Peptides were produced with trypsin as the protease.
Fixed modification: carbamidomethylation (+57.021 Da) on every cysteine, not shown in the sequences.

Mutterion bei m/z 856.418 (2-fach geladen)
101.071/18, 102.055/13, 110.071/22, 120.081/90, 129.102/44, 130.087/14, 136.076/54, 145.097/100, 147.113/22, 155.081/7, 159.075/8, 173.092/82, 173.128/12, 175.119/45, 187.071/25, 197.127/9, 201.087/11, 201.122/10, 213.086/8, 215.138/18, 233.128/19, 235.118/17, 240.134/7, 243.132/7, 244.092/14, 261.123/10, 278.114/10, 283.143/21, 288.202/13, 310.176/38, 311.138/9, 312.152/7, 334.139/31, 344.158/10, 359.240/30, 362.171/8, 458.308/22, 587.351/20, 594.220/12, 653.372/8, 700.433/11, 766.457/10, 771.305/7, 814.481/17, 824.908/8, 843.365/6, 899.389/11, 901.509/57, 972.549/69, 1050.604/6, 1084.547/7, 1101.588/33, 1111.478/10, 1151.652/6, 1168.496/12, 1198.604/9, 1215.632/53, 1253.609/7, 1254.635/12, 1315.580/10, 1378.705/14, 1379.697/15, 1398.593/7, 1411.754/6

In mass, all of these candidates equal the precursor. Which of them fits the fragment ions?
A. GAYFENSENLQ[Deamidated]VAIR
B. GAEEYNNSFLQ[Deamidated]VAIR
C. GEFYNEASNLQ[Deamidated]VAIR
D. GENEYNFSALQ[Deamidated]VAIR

The answer is C.

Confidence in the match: 99%
Marked peaks: 102.06 immonium E, 120.08 immonium F, 136.08 immonium Y, 159.08 a2, 173.09 int. EA-CO, 175.12 y1, 187.07 b2, 201.09 int. EA, 215.14 int. LQ[Deamidated]-CO, 243.13 int. LQ[Deamidated], 244.09 int. NE, 278.11 int. YN, 283.14 int. FY-CO, 288.20 y2, 311.14 int. FY, 334.14 b3, 359.24 y3, 458.31 y4, 587.35 y5, 594.22 b5-NH3, 700.43 y6, 814.48 y7, 901.51 y8, 972.55 y9, 1101.59 y10, 1198.60 y11-NH3, 1215.63 y11, 1378.71 y12, 1379.70 y12 iso1